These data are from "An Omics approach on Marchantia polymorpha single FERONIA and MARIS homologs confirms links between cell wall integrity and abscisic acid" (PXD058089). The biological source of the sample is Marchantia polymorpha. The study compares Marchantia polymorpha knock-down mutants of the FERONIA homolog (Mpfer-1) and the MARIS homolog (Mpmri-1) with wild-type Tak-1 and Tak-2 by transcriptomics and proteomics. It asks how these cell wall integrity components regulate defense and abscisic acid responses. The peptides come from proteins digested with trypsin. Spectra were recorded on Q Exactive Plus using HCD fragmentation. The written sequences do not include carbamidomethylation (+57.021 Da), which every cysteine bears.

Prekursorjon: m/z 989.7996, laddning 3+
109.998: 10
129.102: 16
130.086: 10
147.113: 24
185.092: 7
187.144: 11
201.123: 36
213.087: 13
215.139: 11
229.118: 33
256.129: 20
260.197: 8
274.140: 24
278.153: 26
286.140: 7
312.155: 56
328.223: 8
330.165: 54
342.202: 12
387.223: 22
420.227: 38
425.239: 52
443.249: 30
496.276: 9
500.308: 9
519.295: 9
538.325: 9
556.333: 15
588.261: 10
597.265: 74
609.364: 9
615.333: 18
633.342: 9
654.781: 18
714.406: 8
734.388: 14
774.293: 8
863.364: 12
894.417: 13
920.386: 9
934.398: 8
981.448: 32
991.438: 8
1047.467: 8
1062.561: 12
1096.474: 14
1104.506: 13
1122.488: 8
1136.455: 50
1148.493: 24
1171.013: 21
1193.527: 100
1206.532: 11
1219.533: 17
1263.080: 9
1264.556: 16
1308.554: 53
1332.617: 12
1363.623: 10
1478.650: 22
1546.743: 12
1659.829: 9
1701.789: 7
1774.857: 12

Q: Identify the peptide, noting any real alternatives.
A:
1. DLTILAPHNSPNTDGIDPDSCTNVCIK | firm, 99%

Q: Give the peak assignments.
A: {"y1-18": 129.10, "y1-17": 130.09, "y1": 147.11, "int. SP": 185.09, "int. LT-28": 187.14, "a2": 201.12, "int. DP": 213.09, "int. LT": 215.14, "b2": 229.12, "y2": 260.20, "int. DGI": 286.14, "b3-18": 312.16, "int. LTI": 328.22, "b3": 330.17, "y3": 420.23, "b4-18": 425.24, "b4": 443.25, "y4": 519.30, "b5-18": 538.33, "b5": 556.33, "y10-18^2": 588.26, "y10^2": 597.27, "b6-18": 609.36, "y5": 633.34, "y11^2": 654.78, "y6": 734.39, "y7": 894.42, "y8": 981.45, "b10": 1062.56, "y9": 1096.47, "y20^2": 1122.49, "y21^2": 1171.01, "y10": 1193.53, "y22^2": 1206.53, "y23^2": 1263.08, "y11": 1308.55, "y13": 1478.65, "b15": 1546.74, "b16": 1659.83, "b17": 1774.86}